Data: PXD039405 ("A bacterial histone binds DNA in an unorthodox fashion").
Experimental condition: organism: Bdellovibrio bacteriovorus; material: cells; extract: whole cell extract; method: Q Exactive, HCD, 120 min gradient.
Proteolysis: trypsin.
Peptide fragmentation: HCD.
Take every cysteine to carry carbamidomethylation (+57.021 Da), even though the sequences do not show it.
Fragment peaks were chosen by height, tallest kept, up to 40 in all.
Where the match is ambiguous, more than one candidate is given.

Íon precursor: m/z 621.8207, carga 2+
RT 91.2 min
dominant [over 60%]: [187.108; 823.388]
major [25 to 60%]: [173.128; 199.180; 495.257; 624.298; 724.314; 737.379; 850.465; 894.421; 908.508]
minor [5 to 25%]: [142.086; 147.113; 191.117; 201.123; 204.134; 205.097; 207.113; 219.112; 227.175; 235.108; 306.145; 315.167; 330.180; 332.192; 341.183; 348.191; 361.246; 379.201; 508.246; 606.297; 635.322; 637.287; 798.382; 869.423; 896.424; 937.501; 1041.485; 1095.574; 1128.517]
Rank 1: FGTSLIEYQGK
Estimated confidence: confident, 99%
Molecular formula: C57H87N13O18
Calculated monoisotopic mass: 1241.6292 Da
Mass error: -1.9 ppm
Matched intensity: 50%
Backbone bonds with an ion: 10 of 10
Protein's organism: Bdellovibrio bacteriovorus
Order not fixed by the main ion series: none
Peaks accounted for: 147.113 -> y1 | 173.128 -> internal-SL-CO | 187.108 -> y2-NH3 | 199.180 -> internal-LI-CO | 201.123 -> internal-SL | 204.134 -> y2 | 205.097 -> b2 | 227.175 -> internal-LI | 306.145 -> b3 | 315.167 -> y3-NH3 | 332.192 -> y3 | 495.257 -> y4 | 624.298 -> y5 | 737.379 -> y6 | 850.465 -> y7 | 937.501 -> y8 | 1095.574 -> y10